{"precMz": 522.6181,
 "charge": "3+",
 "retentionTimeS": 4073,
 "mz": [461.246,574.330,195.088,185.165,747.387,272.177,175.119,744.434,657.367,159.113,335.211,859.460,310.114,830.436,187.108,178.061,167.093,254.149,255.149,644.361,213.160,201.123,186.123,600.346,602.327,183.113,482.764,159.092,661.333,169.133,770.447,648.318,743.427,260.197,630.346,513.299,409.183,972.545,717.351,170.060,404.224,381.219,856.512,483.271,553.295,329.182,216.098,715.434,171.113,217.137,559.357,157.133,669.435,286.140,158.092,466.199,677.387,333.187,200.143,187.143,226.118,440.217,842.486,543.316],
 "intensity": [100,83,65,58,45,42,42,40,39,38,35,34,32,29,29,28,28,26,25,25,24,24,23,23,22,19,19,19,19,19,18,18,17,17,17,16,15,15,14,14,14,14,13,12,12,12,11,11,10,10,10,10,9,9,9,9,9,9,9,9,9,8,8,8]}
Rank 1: GHDVGKIDGILGAGTR
ID confidence: 99%
Not ruled out: none found
Theoretical neutral mass: 1564.8322 Da
Error: +0.2 ppm
Cleavages seen: 13 of 15
Taxon: Ruegeria pomeroyi
Order not fixed by the main ion series: G1-H2, G14-T15
What each peak is: {"158.09": "y1-17", "167.09": "a2", "175.12": "y1", "195.09": "b2", "286.14": "int. IDG", "310.11": "b3", "333.19": "y3", "404.22": "y4", "409.18": "b4", "440.22": "b9^2", "461.25": "y5", "466.20": "b5", "574.33": "y6", "744.43": "y8", "859.46": "y9", "972.55": "y10"}

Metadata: The study covers Alteromonas macleodii and Ruegeria pomeroyi DSS-3. Recorded for this sample: strain: DSS-3; material: cells; medium: acetate. The protein sample was treated with trypsin for digestion. MS used: Orbitrap Fusion.